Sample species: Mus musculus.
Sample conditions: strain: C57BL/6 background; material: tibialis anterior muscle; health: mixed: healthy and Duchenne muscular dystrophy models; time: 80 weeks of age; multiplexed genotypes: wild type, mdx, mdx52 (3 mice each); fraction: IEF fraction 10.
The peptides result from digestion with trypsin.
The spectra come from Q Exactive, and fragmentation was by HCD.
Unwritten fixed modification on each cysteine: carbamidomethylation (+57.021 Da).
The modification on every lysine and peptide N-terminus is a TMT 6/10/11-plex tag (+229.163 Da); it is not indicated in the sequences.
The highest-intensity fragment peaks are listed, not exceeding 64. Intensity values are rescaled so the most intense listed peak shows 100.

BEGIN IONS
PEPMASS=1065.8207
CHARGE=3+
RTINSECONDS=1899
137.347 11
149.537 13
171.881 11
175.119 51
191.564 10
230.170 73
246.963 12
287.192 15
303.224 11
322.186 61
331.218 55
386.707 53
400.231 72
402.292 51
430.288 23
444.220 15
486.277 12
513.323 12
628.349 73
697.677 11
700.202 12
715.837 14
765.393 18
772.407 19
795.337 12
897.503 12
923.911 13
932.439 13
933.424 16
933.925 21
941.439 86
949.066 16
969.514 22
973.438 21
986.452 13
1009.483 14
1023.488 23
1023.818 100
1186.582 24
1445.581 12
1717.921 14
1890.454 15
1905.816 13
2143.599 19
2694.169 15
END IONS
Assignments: 175.12 y1; 400.23 y3; 322.19 y5++; 772.41 y6; 386.71 y6++; 444.22 y7++; 1186.58 y10; 973.44 y17++; 331.22 b1; 430.29 b2; 941.44 y17-CH4SO++; 513.32 b3-CH4SO; 628.35 b4-CH4SO; 303.22 a1; 402.29 a2; 230.17 tag ion
Top candidate: TVM[+15.9949]DGGLESDGPNM[+15.9949]TENGLEDESRPQR (confidence 90%)
Mods: oxidation on M3 and oxidation on M14
Calculated monoisotopic mass: 3194.4295 Da
Precursor mass error: +3.4 ppm
Backbone bonds with an ion: 9 of 26
Order taken from the database: M3-D10, G11-N17, G18-E20, S23-R24, P25-Q26